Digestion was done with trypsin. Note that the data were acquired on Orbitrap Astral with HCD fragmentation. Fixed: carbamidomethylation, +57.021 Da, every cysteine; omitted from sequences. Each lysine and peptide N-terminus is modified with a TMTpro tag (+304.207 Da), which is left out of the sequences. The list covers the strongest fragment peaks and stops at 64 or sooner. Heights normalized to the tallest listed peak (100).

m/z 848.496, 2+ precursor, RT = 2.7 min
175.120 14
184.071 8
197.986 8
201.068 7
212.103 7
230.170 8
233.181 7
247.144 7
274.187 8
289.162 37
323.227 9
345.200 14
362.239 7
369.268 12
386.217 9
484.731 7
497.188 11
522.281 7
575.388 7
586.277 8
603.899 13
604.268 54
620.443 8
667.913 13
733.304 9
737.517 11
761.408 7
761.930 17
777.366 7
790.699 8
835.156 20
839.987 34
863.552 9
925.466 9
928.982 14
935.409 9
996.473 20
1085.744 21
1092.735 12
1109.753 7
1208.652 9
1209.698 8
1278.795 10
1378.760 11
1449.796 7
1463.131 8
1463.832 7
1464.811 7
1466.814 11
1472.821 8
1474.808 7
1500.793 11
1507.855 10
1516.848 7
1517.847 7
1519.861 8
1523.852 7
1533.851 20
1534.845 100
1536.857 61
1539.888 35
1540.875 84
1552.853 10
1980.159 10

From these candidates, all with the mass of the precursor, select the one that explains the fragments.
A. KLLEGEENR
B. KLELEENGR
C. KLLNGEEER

Candidate A: KLLEGEENR. Count of matched b and y ions: 8 for A, 4 for B and 3 for C.

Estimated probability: 99%
Peak annotations:
mz,ion
175.120,y1
289.162,y2
575.388,b5^2+
604.268,y5
733.304,y6
737.517,b1
839.987,precursor-NH3^2+
1092.735,b4
1278.795,b6